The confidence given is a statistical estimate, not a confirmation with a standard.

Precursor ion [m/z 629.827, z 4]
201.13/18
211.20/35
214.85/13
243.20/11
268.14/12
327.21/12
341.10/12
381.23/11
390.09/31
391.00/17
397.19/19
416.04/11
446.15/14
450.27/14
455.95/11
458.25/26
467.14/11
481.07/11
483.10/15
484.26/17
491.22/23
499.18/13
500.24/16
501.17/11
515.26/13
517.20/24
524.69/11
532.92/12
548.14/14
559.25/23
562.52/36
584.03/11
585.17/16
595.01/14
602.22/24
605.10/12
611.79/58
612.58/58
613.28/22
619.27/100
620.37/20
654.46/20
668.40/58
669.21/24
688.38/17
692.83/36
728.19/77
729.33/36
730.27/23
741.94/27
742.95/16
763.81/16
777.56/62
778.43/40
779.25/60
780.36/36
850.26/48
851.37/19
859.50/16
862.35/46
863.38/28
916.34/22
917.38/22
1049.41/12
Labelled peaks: 619.27 is y6; 777.56 is b14^2; 779.25 is y7; 668.40 is b12^2; 611.79 is b11^2; 850.26 is y8; 562.52 is y5; 390.09 is y7^2; 741.94 is b13^2; 602.22 is y6-17; 491.22 is y4; 620.37 is y6+i; 851.37 is y8+i
Matches:
- VPLFGIC(+57.02)LGHQLFALAC(+57.02)GANTEK (99%)
PTMs: carbamidomethylation on C7 and carbamidomethylation on C17 | Chemical formula: C113H178N30O31S2 | Calculated monoisotopic mass: 2515.2716 Da | Bonds covered: 9 of 22 | Species: Bacillus subtilis | Precursor neutral mass: 2515.279 Da | Stretches of unproven order: V1-Q11, N20-K23

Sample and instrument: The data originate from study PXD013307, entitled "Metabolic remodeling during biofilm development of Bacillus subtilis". Sample species: Bacillus subtilis subsp. subtilis NCIB 3610 = ATCC 6051 = DSM 10. Sample conditions: strain: NCIB 3610; material: pellicle biofilm cells; time: 32 h. enzyme=trypsin. The peptide ions were fragmented by HCD. Fragment m/z values are accurate only to about 0.5.